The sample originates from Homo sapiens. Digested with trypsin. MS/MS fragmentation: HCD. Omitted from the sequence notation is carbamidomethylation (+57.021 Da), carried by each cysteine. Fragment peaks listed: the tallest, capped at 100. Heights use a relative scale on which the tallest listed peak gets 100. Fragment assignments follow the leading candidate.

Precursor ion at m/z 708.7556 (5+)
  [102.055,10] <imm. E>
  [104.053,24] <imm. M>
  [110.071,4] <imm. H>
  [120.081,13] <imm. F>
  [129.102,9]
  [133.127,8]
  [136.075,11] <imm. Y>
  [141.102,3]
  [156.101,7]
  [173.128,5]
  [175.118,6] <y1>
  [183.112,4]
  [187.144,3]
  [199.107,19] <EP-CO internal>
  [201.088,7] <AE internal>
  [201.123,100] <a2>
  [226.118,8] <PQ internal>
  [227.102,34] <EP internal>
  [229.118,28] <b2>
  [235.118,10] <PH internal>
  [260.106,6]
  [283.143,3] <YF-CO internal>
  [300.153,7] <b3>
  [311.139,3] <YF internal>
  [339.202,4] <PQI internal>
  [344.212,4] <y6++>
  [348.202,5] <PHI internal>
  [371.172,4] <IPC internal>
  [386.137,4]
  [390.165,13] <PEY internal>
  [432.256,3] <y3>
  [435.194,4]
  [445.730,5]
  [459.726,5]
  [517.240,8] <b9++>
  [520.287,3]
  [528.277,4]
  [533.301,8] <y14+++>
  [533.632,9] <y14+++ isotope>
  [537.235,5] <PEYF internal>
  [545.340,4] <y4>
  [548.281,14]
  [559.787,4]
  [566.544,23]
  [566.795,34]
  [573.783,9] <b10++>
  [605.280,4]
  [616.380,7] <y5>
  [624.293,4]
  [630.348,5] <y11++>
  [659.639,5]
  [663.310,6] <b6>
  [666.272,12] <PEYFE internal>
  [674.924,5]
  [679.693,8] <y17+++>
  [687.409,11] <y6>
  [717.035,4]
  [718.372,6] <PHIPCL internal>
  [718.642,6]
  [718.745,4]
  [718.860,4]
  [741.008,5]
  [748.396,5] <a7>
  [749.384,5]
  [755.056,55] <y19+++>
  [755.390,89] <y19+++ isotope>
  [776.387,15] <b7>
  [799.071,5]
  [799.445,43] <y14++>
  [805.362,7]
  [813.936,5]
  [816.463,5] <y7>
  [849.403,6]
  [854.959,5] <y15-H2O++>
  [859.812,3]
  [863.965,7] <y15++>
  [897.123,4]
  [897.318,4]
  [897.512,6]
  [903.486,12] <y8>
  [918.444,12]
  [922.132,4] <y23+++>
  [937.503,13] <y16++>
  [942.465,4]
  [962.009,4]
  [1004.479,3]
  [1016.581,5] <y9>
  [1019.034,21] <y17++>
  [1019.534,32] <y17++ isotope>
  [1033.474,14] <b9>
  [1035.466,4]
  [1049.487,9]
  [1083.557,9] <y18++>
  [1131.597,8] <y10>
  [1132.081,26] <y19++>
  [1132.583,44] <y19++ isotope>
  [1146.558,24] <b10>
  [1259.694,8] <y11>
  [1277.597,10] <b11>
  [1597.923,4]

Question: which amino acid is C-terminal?
Arginine, R.

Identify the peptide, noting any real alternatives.
DIAEPHIPCLMPEYFEPQIKDISEAALKER (very strong, 99%)

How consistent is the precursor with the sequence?
The calculated value is m/z 708.7568, and the resulting error is -1.7 ppm.

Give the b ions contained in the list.
b2, b3, b6, b7, b9, b10 and b11.